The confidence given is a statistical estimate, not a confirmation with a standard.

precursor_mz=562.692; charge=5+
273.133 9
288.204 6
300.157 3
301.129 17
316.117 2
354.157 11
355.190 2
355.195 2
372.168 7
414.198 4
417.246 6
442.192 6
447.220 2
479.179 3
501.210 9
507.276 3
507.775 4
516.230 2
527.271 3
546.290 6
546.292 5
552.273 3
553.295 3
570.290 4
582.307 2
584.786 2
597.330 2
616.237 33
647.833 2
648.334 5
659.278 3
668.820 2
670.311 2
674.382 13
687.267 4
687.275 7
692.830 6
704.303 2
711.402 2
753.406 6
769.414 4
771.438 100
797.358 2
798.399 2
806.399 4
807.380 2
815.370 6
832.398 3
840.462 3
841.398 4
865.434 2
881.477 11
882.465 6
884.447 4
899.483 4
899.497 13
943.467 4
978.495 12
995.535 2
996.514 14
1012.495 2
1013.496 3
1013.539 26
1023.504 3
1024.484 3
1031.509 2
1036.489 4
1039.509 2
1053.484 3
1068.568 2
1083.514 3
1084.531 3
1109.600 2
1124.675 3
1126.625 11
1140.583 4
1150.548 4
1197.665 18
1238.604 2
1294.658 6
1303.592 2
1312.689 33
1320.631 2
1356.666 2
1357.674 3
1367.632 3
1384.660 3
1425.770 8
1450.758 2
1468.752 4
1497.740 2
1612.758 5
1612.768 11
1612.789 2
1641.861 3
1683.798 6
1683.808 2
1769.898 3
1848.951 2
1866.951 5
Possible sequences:
* HYAEDAKKPQSEIDAINQPKEEIR	99%
Modifications: none
Elemental formula: C121H193N35O42
Monoisotopic mass: 2808.4042 Da
Bonds covered: 20 of 23
Measured neutral mass: 2808.424 Da
Residues whose order the peaks leave open: H1-Y2, S11-E12, I23-R24
Ion assignments: 771.44 -> y6 | 1312.69 -> y11 | 616.24 -> b5 | 1013.54 -> y8 | 1197.67 -> y10 | 301.13 -> b2 | 996.51 -> y8-NH3 | 899.50 -> y7 | 674.38 -> y5 | 1126.63 -> y9 | 881.48 -> y7-H2O | 354.16 -> b3-H2O | 501.21 -> b4 | 273.13 -> a2 | 1425.77 -> y12 | 687.28 -> b6 | 372.17 -> b3 | 288.20 -> y2 | 692.83 -> b12^2+ | 882.47 -> y7-NH3 | 1683.80 -> b15 | 442.19 -> internal PQSE | 546.29 -> y4 | 815.37 -> b7 | 417.25 -> y3 | 648.33 -> y11-NH3^2+ | 1866.95 -> y16 | 1612.76 -> b14 | 507.78 -> y8^2+ M+1 | 943.47 -> b8 | 414.20 -> internal DAIN | 659.28 -> a6 | 507.28 -> y8^2+ | 479.18 -> internal YAED | 1367.63 -> b12-NH3 | 300.16 -> internal IDA | 1769.90 -> y15 | 1384.66 -> b12 | 1357.67 -> a12 M+1 | 1641.86 -> y14 | 798.40 -> b21^3+ | 1356.67 -> a12 | 597.33 -> internal PKEEI | 797.36 -> b7-H2O | 584.79 -> b10^2+ | 355.20 -> internal PKE | 316.12 -> internal AED | 1497.74 -> b13 | 1848.95 -> y16-H2O | 995.54 -> y8-H2O | 1109.60 -> y9-NH3

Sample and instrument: Source organism: Chryseobacterium nematophagum. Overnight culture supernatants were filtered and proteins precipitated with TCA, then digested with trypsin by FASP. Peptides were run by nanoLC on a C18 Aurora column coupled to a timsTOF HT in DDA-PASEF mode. Sample conditions: material: culture supernatant (secreted proteins); time: overnight culture; extract: TCA precipitation. For digestion, trypsin was used. Acquisition instrument: timsTOF HT.